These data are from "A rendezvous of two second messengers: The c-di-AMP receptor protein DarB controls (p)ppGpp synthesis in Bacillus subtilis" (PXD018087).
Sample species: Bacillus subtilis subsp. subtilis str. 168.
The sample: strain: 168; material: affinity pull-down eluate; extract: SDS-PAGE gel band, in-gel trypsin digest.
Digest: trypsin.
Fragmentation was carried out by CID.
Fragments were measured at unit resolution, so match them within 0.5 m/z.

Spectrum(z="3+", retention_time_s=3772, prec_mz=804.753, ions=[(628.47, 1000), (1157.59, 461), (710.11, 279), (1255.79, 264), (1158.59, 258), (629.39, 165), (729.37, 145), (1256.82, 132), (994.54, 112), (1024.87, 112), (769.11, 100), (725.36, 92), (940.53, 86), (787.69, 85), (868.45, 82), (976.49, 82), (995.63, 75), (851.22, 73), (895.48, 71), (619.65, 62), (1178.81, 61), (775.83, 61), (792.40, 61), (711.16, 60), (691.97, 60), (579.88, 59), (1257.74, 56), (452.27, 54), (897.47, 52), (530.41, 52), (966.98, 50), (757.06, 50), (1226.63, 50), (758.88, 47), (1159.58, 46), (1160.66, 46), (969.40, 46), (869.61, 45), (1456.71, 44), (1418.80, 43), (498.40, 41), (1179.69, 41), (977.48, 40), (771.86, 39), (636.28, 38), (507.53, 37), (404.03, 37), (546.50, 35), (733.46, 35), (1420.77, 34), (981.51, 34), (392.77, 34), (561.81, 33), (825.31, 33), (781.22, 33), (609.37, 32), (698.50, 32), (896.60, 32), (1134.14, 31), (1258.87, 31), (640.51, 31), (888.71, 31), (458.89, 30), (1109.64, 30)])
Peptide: AGVHSGDSIAVYPPQSLTEDIKK [90%]
Chemical formula: C106H170N28O36 | Bonds covered: 7 of 22 | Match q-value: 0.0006 | Species: Bacillus subtilis | Precursor neutral mass: 2411.237 Da | Order taken from the database: A1-V3, G6-A10, P13-L17, T18-K23
Interpreted peaks:
628.47	y11++
1157.59	b12+
710.11	y12++
1255.79	y11+
729.37	y20+++
1256.82	y11+ iso1
994.54	b11+
1024.87	y19++
976.49	b11-H2O+
995.63	b11+ iso1
895.48	b10+
452.27	b5+
1418.80	y12+
977.48	b11-H2O+ iso1
733.46	y6+
896.60	b10+ iso1